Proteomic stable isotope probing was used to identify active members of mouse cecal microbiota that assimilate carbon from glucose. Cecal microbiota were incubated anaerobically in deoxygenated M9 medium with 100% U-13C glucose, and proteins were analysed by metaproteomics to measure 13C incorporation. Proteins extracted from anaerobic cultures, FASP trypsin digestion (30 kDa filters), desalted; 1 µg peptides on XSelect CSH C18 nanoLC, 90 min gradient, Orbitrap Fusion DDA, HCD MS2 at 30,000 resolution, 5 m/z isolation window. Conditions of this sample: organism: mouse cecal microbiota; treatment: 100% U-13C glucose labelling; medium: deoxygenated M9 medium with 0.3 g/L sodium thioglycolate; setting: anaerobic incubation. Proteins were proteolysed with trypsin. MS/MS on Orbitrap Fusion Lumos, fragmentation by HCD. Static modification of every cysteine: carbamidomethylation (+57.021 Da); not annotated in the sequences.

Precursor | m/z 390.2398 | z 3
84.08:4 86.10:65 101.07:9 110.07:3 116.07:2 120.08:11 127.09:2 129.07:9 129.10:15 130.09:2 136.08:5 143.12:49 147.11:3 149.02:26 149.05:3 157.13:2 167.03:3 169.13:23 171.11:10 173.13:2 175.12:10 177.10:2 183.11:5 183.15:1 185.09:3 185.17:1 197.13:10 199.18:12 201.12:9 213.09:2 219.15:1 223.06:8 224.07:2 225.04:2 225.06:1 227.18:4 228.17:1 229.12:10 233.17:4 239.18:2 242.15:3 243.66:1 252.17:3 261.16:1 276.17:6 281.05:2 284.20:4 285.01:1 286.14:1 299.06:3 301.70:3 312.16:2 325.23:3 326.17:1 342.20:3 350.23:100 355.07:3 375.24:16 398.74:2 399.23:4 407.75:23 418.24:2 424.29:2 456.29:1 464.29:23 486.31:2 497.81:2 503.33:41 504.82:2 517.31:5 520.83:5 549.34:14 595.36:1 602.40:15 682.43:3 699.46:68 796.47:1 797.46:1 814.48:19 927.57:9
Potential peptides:
- AGILDPVKVTR (0.99)
Theoretical neutral mass: 1167.6976 Da | Precursor error: +0.0 ppm | Explained intensity: 83% | Cleavages seen: 10 of 10 | Neutral mass: 1167.698 Da
Marked peaks:
175.12 → y1
276.17 → y2
375.24 → y3
503.33 → y4
252.17 → y4^2
602.40 → y5
301.70 → y5^2
699.46 → y6
350.23 → y6^2
814.48 → y7
407.75 → y7^2
927.57 → y8
464.29 → y8^2
520.83 → y9^2
549.34 → y10^2
129.07 → b2
242.15 → b3
486.31 → y4-NH3
243.66 → y4-NH3^2
682.43 → y6-NH3
796.47 → y7-H2O
797.46 → y7-NH3
398.74 → y7-H2O^2
399.23 → y7-NH3^2
101.07 → a2
143.12 → internal GI-CO
169.13 → internal PV-CO
171.11 → internal GI
173.13 → internal VT-CO
183.11 → internal VT-H2O
185.09 → internal DP-CO
197.13 → internal PV
199.18 → internal IL-CO
201.12 → internal VT
213.09 → internal DP
227.18 → internal IL
228.17 → internal VK
229.12 → internal LD
284.20 → internal GIL
312.16 → internal DPV
325.23 → internal PVK
326.17 → internal LDP
342.20 → internal ILD
424.29 → internal PVKV
84.08 → Imm-K-NH3
86.10 → Imm-L/I